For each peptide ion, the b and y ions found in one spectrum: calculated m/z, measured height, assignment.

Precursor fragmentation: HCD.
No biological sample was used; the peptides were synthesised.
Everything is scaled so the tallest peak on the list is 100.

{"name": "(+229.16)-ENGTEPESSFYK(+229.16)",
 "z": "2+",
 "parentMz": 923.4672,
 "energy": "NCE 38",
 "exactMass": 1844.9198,
 "moz": [359.213, 376.276, 473.256, 530.277, 539.339, 631.325, 686.407, 760.367, 773.440, 857.420, 860.472, 986.463, 989.514, 1073.495, 1086.567, 1160.527, 1215.609, 1307.595, 1316.657, 1373.679, 1470.659, 1487.722],
 "height": [65, 81, 37, 27, 55, 46, 28, 100, 26, 8, 36, 19, 7, 11, 84, 10, 9, 8, 4, 9, 4, 7],
 "ann": ["b1", "y1", "b2", "b3", "y2", "b4", "y3", "b5", "y4", "b6", "y5", "b7", "y6", "b8", "y7", "b9", "y8", "b10", "y9", "y10", "b11", "y11"]}

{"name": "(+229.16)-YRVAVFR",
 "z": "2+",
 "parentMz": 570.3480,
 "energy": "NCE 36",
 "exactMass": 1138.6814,
 "moz": [175.119, 322.187, 393.234, 409.758, 483.292, 492.293, 549.335, 591.361, 719.440, 818.509, 965.577],
 "height": [100, 6, 4, 6, 15, 88, 74, 13, 6, 12, 44],
 "ann": ["y1", "y2", "b1", "b5++", "b6++", "y4", "b2", "y5", "b4", "b5", "b6"]}

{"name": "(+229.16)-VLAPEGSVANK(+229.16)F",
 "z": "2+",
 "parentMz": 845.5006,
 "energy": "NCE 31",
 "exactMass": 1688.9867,
 "moz": [329.239, 442.323, 513.360, 523.344, 589.324, 610.413, 624.843, 637.387, 708.424, 739.455, 762.961, 796.477, 807.493, 883.509, 894.525, 951.546, 982.577, 1053.614, 1080.589, 1167.657, 1177.641, 1248.679, 1361.763],
 "height": [67, 65, 100, 10, 5, 2, 2, 11, 16, 7, 15, 3, 5, 5, 3, 15, 4, 2, 4, 2, 63, 17, 17],
 "ann": ["b1", "b2", "b3", "y2", "y9++", "b4", "y10++", "y3", "y4", "b5", "b11++", "b6", "y5", "b7", "y6", "y7", "b8", "b9", "y8", "b10", "y9", "y10", "y11"]}

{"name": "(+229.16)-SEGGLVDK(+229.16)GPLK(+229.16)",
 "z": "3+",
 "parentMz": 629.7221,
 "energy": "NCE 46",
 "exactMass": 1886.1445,
 "moz": [317.202, 376.276, 446.245, 500.850, 503.266, 558.363, 560.288, 586.413, 622.866, 643.434, 651.377, 673.372, 756.445, 772.440, 887.467, 1000.692, 1115.719],
 "height": [51, 100, 46, 28, 23, 2, 87, 48, 6, 70, 5, 66, 2, 25, 66, 3, 2],
 "ann": ["b1", "y1", "b2", "y5++", "b3", "y6++", "b4", "y3", "b8++", "y4", "b9++", "b5", "b11++", "b6", "b7", "y5", "y6"]}

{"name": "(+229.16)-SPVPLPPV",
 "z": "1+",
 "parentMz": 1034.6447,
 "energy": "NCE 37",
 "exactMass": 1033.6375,
 "moz": [215.139, 312.192, 317.202, 414.255, 513.323, 522.329, 610.376, 723.460],
 "height": [36, 85, 51, 8, 100, 1, 12, 25],
 "ann": ["y2", "y3", "b1", "b2", "b3", "y5", "b4", "b5"]}

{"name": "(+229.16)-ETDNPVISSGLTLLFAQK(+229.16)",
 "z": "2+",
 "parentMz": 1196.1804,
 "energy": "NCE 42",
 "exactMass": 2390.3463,
 "moz": [359.213, 376.276, 460.260, 504.334, 575.287, 575.371, 689.330, 722.440, 786.383, 835.524, 885.452, 948.608, 998.536, 1049.656, 1085.568, 1219.761, 1229.621, 1393.825],
 "height": [40, 45, 12, 24, 100, 27, 64, 23, 34, 12, 35, 7, 13, 4, 3, 2, 4, 3],
 "ann": ["b1", "y1", "b2", "y2", "b3", "y3", "b4", "y4", "b5", "y5", "b6", "y6", "b7", "y7", "b8", "y9", "b10", "y11"]}

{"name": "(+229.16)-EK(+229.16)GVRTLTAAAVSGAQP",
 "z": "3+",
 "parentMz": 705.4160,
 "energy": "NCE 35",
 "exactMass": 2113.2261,
 "moz": [116.071, 244.129, 315.166, 359.213, 514.834, 621.900, 672.424, 707.943, 743.461, 778.980, 828.514, 872.030, 900.541, 936.059, 1000.089],
 "height": [41, 4, 2, 1, 2, 1, 3, 7, 35, 100, 37, 21, 53, 35, 17],
 "ann": ["y1", "y2", "y3", "b1", "b5++", "b7++", "b8++", "b9++", "b10++", "b11++", "b12++", "b13++", "b14++", "b15++", "b16++"]}

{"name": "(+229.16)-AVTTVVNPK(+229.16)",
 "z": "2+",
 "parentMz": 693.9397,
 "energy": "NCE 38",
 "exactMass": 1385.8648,
 "moz": [301.207, 376.276, 400.276, 473.328, 501.323, 587.371, 602.371, 686.440, 701.440, 785.508, 800.508, 886.556, 914.551, 987.604, 1086.672],
 "height": [43, 16, 31, 100, 19, 29, 32, 23, 36, 8, 31, 15, 25, 13, 6],
 "ann": ["b1", "y1", "b2", "y2", "b3", "y3", "b4", "y4", "b5", "y5", "b6", "y6", "b7", "y7", "y8"]}